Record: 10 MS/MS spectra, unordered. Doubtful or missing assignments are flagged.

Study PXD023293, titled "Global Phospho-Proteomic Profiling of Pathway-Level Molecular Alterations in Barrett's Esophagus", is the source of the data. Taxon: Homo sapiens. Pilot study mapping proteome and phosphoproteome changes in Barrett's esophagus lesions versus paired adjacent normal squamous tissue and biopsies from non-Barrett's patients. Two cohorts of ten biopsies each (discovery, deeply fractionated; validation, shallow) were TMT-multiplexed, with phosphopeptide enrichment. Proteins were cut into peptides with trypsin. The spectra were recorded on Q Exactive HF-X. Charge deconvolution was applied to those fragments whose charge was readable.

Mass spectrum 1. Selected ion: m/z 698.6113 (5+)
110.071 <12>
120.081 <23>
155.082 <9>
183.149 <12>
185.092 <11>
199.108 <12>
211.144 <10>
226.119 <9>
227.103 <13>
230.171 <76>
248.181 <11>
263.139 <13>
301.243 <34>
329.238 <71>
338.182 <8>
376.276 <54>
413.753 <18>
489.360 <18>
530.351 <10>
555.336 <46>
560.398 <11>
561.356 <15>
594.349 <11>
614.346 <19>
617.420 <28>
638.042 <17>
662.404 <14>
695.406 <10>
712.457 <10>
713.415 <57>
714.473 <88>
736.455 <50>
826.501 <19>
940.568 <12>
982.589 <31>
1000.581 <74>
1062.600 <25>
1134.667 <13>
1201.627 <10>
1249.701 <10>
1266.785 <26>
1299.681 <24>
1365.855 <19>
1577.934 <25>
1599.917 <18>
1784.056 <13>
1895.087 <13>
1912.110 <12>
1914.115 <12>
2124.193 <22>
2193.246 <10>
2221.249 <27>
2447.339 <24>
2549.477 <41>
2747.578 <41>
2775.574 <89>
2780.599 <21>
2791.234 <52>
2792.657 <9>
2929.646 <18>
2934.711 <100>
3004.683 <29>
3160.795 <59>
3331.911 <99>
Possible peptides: no peptide assigned

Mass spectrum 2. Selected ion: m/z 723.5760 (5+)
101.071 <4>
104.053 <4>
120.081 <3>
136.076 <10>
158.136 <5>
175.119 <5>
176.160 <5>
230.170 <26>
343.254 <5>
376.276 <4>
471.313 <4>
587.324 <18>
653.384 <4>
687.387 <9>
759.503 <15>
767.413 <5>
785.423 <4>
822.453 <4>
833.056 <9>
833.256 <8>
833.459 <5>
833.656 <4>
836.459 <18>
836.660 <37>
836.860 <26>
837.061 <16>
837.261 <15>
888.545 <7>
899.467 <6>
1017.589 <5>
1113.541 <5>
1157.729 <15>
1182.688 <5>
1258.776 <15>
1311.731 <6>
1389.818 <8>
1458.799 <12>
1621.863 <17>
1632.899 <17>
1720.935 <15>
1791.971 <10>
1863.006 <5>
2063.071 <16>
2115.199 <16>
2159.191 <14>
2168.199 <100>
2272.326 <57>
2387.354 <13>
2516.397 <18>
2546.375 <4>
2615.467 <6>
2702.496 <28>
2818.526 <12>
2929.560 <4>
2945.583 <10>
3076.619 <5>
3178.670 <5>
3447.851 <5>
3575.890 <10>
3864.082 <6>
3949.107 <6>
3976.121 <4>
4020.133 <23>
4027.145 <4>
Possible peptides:
  [+229.1629]-ELDPTNMTYITNQAAVYFEK[+229.1629]GDYNK[+229.1629] via the M+1 peak | 95%
Fragment ions: [(101.071, "imm Q"), (104.053, "imm M"), (120.081, "imm F"), (136.076, "imm Y"), (230.170, "tag ion"), (376.276, "y1"), (587.324, "b3"), (653.384, "y3"), (767.413, "b5-H2O"), (785.423, "b5"), (899.467, "b6"), (1113.541, "b8-H2O"), (1182.688, "y6"), (1311.731, "y7"), (1458.799, "y8"), (1621.863, "y9"), (1720.935, "y10"), (1791.971, "y11"), (1863.006, "y12")]

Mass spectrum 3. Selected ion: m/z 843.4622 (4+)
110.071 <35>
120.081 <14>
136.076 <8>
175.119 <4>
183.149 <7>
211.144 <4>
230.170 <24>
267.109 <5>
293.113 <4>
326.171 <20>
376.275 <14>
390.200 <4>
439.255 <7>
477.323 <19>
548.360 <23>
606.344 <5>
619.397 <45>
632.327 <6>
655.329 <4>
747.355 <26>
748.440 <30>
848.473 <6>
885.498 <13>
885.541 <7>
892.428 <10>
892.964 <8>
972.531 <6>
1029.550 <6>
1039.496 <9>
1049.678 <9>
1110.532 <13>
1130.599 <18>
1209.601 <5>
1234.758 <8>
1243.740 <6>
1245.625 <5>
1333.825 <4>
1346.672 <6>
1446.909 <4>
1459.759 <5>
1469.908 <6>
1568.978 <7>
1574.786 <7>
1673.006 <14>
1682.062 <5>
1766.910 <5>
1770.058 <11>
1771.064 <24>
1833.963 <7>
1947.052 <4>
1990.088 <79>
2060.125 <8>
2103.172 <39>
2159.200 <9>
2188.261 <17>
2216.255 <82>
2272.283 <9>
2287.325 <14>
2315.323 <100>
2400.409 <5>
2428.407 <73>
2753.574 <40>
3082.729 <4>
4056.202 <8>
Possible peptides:
  [+229.1629]-DM[+15.9949]ETIGFAVYEVPPELVGQPAVHLK[+229.1629]R via the M+1 peak | 90%
Fragment ions: [(110.071, "imm H"), (120.081, "imm F"), (136.076, "imm Y"), (175.119, "y1"), (230.170, "tag ion"), (892.428, "b6"), (1039.496, "b7"), (1049.678, "y7"), (1110.532, "b8"), (1209.601, "b9"), (1234.758, "y9"), (1333.825, "y10"), (1446.909, "y11"), (1673.006, "y13"), (1770.058, "y14"), (1771.064, "y14 iso1")]

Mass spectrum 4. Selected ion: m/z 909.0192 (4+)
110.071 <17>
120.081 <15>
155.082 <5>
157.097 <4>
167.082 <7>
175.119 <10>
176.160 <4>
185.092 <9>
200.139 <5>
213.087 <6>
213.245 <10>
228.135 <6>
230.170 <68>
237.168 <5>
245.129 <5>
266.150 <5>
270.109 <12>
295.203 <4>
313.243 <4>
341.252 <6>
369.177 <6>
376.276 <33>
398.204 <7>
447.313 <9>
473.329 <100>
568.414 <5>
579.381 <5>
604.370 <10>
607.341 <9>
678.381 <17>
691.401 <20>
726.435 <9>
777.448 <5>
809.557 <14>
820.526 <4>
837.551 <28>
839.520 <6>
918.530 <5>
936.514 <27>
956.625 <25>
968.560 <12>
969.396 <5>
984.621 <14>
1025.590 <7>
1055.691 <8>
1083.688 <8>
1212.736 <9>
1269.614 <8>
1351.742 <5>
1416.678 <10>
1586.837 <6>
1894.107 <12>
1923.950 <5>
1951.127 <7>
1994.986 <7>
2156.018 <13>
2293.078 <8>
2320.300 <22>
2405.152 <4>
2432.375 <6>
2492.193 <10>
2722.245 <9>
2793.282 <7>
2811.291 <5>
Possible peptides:
  GPDVK[+229.1629]LEGPDVSLK[+229.1629]GPGVDLPSVNLSMPK[+229.1629] | 99%
Fragment ions: [(155.082, "b2"), (230.170, "tag ion"), (237.168, "y2^2"), (270.109, "b3"), (369.177, "b4"), (376.276, "y1"), (398.204, "internal-PSVN"), (473.329, "y2"), (604.370, "y3"), (691.401, "y4"), (726.435, "b5"), (839.520, "b6"), (918.530, "y6"), (968.560, "b7"), (1025.590, "b8"), (1894.107, "b14"), (1951.127, "b15"), (2432.375, "b20")]

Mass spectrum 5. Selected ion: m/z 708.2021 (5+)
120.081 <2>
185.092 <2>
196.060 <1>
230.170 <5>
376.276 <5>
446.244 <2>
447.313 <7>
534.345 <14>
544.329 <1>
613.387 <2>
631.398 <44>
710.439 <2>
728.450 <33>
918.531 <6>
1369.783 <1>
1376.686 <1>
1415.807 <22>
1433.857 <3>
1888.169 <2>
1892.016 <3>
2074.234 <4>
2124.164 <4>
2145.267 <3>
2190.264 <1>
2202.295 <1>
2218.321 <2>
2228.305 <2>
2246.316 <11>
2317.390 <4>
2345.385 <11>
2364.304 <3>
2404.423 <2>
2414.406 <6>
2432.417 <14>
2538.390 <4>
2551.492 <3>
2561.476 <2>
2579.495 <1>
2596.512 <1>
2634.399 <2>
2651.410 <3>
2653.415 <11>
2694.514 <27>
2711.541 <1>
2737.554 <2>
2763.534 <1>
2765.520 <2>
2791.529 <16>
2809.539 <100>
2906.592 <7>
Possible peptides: unassigned

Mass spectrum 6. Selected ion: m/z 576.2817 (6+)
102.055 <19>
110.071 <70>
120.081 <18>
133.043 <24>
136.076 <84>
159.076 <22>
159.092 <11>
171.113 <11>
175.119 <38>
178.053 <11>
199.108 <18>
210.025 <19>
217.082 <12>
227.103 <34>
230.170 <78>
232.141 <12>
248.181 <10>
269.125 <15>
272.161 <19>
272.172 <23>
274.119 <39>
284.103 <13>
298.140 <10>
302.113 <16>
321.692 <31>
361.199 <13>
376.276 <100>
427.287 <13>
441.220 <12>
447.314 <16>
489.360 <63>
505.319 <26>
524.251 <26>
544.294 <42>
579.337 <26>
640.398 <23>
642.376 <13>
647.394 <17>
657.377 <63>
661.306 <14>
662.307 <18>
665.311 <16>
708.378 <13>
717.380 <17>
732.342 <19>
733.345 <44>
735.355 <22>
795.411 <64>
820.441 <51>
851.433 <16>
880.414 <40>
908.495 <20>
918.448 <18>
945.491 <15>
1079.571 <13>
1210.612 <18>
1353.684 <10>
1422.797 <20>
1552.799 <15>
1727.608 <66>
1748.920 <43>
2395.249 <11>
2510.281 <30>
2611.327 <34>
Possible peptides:
  EGTC[+57.0215]PEAPTDEC[+57.0215]K[+229.1629]PVK[+229.1629]WC[+57.0215]ALSHHER | 90%
Fragment ions: [(102.055, "a1"), (110.071, "imm H"), (133.043, "imm C(cam)"), (159.076, "a2"), (159.092, "imm W"), (175.119, "y1"), (230.170, "tag ion"), (441.220, "y3"), (665.311, "y5"), (1552.799, "y10"), (1748.920, "y12"), (2395.249, "y15"), (2510.281, "y16"), (2611.327, "y17")]

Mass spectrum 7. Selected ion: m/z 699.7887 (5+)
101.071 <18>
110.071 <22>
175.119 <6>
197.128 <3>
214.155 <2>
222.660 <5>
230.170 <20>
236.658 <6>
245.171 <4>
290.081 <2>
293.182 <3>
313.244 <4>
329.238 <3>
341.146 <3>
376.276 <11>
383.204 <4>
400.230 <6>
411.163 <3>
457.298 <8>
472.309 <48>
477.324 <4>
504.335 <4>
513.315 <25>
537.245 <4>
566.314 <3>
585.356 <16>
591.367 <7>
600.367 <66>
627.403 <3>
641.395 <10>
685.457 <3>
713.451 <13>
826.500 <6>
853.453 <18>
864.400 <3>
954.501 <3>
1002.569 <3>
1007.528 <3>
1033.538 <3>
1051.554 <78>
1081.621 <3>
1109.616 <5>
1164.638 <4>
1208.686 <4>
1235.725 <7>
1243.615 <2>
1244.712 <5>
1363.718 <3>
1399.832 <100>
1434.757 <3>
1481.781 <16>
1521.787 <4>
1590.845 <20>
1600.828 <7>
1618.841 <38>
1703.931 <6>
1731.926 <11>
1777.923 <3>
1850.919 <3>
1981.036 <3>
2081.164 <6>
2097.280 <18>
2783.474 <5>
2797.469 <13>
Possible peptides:
  NK[+229.1629]QLPSAGPDK[+229.1629]NLVTGDHIPTPQDLPQR | 90%
Fragment ions: [(101.071, "imm Q"), (110.071, "imm H"), (175.119, "y1"), (230.170, "tag ion"), (236.658, "b2^2"), (341.146, "internal-PQD"), (383.204, "y3-NH3"), (400.230, "y3"), (411.163, "internal-TGDH"), (472.309, "b2"), (513.315, "y4"), (600.367, "b3"), (685.457, "a4"), (713.451, "b4"), (853.453, "y7"), (954.501, "y8"), (1033.538, "y9-H2O"), (1051.554, "y9"), (1164.638, "y10")]

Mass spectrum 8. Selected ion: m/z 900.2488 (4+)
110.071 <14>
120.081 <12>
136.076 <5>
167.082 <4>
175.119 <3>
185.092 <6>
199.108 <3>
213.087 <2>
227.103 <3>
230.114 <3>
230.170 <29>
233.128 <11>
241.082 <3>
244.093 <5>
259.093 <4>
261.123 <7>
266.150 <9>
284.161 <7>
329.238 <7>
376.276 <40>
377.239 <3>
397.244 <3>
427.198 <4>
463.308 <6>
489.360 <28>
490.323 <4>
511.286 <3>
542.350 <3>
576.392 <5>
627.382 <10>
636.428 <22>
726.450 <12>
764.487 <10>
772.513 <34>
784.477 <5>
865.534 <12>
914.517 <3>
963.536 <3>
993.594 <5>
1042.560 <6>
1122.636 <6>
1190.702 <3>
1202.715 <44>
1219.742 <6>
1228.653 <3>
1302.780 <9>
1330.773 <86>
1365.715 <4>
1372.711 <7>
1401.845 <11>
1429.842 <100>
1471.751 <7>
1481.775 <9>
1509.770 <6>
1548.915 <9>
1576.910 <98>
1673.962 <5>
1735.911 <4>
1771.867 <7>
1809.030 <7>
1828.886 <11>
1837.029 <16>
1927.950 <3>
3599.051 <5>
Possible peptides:
  [+229.1629]-K[+229.1629]GQLTTDQVFPYPSVLNEEQTQFLK[+229.1629] | 99%
Fragment ions: [(120.081, "imm F"), (136.076, "imm Y"), (167.082, "internal-PS-H2O"), (185.092, "internal-PS"), (230.114, "internal-QT"), (230.170, "tag ion"), (233.128, "internal-PY-CO"), (241.082, "internal-EE-H2O"), (244.093, "internal-DQ"), (259.093, "internal-EE"), (261.123, "internal-PY"), (266.150, "internal-PSV-H2O"), (284.161, "internal-PSV"), (376.276, "y1"), (397.244, "internal-PSVL"), (489.360, "y2"), (511.286, "internal-PSVLN"), (636.428, "y3"), (764.487, "y4"), (772.513, "b3"), (865.534, "y5"), (993.594, "y6"), (1122.636, "y7"), (1202.715, "b7"), (1302.780, "a8"), (1330.773, "b8"), (1365.715, "y9"), (1401.845, "a9"), (1429.842, "b9"), (1481.775, "b22^2"), (1548.915, "a10"), (1576.910, "b10"), (1673.962, "b11"), (1809.030, "a12"), (1837.029, "b12")]

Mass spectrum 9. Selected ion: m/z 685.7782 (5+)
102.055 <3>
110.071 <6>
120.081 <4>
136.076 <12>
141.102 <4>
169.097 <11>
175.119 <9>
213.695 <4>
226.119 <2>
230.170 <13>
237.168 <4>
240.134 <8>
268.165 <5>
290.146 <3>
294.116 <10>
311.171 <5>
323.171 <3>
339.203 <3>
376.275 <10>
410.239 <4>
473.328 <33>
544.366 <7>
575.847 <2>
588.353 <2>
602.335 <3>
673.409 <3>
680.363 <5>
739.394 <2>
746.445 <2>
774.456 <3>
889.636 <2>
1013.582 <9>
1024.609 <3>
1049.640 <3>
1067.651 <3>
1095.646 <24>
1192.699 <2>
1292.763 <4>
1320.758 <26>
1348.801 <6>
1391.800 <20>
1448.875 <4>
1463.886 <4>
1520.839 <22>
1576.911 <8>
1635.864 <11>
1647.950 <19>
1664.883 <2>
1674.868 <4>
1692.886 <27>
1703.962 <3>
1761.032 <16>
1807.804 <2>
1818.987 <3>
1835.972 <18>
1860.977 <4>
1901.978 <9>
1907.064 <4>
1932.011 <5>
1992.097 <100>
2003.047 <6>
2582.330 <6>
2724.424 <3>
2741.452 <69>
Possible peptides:
  [+229.1629]-ALQRPSAAAPQAEN[+0.9840]GPAAAPAVAAPAATEAPK[+229.1629] | 98%
Fragment ions: [(102.055, "imm E"), (226.119, "internal-GPA"), (230.170, "tag ion"), (237.168, "y2^2"), (240.134, "internal-AAP"), (268.165, "internal-PAV"), (311.171, "internal-AAAP"), (339.203, "internal-APAV"), (376.275, "y1"), (410.239, "internal-PAVAA"), (473.328, "y2"), (544.366, "y3"), (673.409, "y4"), (774.456, "y5"), (1013.582, "y8"), (1024.609, "b8"), (1067.651, "a9"), (1095.646, "b9"), (1192.699, "b10"), (1292.763, "a11"), (1320.758, "b11"), (1391.800, "b12"), (1520.839, "b13"), (1635.864, "b14"), (1664.883, "a15"), (1674.868, "b15-H2O"), (1692.886, "b15"), (1860.977, "b17"), (1932.011, "b18"), (2003.047, "b19")]

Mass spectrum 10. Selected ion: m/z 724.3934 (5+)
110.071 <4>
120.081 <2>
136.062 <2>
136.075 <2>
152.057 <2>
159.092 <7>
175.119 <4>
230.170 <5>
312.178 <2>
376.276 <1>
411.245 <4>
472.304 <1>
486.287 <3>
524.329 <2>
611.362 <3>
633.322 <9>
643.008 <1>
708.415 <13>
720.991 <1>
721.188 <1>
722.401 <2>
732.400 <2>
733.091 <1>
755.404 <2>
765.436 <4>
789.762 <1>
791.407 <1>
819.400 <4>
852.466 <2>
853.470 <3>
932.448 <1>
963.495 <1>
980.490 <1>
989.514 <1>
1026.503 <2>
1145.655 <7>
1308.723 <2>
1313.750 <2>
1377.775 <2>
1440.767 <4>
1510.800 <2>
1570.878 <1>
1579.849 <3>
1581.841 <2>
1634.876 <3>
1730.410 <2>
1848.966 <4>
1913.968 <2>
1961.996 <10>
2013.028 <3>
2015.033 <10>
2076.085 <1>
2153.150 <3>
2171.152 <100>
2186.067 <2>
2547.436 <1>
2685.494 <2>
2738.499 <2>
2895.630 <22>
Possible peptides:
  [+229.1629]-C[+57.0215]ALGWDHQEK[+229.1629]LQLHESQK[+229.1629]DYSK[+229.1629] via the M+1 peak | 60%
Fragment ions: [(110.071, "imm H"), (136.075, "imm Y"), (159.092, "imm W"), (230.170, "tag ion"), (376.276, "y1"), (932.448, "b6"), (1313.750, "y7"), (1579.849, "y9"), (2685.494, "y16")]